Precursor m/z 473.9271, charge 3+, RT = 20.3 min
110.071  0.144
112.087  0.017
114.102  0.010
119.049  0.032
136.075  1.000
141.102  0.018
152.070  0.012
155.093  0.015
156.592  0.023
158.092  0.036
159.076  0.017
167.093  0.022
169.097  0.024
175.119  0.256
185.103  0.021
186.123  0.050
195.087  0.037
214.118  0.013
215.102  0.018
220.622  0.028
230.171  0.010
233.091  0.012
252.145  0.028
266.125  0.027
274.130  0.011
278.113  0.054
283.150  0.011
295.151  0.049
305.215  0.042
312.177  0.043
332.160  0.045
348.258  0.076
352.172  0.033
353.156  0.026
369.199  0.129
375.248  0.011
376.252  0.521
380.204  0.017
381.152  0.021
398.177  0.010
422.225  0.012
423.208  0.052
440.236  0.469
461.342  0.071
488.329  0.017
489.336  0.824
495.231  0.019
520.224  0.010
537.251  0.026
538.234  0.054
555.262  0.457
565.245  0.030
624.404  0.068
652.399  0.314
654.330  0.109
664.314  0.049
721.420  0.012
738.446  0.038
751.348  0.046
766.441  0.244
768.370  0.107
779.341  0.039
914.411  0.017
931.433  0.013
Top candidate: [TMTpro]-ALYNVDAGHR (99%)
Elemental formula: C56[13C]7H99N17[15N]2O18
Matched intensity: 92%
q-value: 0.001
Specificity: one end was not made by the enzyme
Residues the ladder does not order: none
Annotation:
110.071  0.144 imm(H)
112.087  0.017 imm(R-NH3)
114.102  0.010 unassigned
119.049  0.032 unassigned
136.075  1.000 imm(Y)
141.102  0.018 unassigned
152.070  0.012 unassigned
155.093  0.015 unassigned
156.592  0.023 y_2^2
158.092  0.036 y_1-NH3
159.076  0.017 unassigned
167.093  0.022 internal-GH-CO
169.097  0.024 unassigned
175.119  0.256 y_1
185.103  0.021 y_3^2
186.123  0.050 internal-NV-CO
195.087  0.037 internal-GH
214.118  0.013 internal-NV
215.102  0.018 internal-VD
220.622  0.028 y_4^2
230.171  0.010 unassigned
233.091  0.012 unassigned
252.145  0.028 unassigned
266.125  0.027 internal-AGH
274.130  0.011 unassigned
278.113  0.054 internal-YN
283.150  0.011 unassigned
295.151  0.049 y_2-NH3
305.215  0.042 whole tag
312.177  0.043 y_2
332.160  0.045 unassigned
348.258  0.076 a_1
352.172  0.033 y_3-NH3
353.156  0.026 unassigned
369.199  0.129 y_3
375.248  0.011 unassigned
376.252  0.521 b_1
380.204  0.017 unassigned
381.152  0.021 internal-DAGH
398.177  0.010 unassigned
422.225  0.012 y_4-H2O
423.208  0.052 y_4-NH3
440.236  0.469 y_4
461.342  0.071 a_2
488.329  0.017 unassigned
489.336  0.824 b_2
495.231  0.019 unassigned
520.224  0.010 unassigned
537.251  0.026 y_5-H2O
538.234  0.054 y_5-NH3
555.262  0.457 y_5
565.245  0.030 unassigned
624.404  0.068 a_3
652.399  0.314 b_3
654.330  0.109 y_6
664.314  0.049 unassigned
721.420  0.012 unassigned
738.446  0.038 a_4
751.348  0.046 y_7-NH3
766.441  0.244 b_4
768.370  0.107 y_7
779.341  0.039 unassigned
914.411  0.017 y_8-NH3
931.433  0.013 y_8

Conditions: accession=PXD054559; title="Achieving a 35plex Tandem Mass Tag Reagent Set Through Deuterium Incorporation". The analysed material came from Homo sapiens. Recorded for this sample: material: cells. Proteins were proteolysed with trypsin. The spectra were recorded with HCD fragmentation.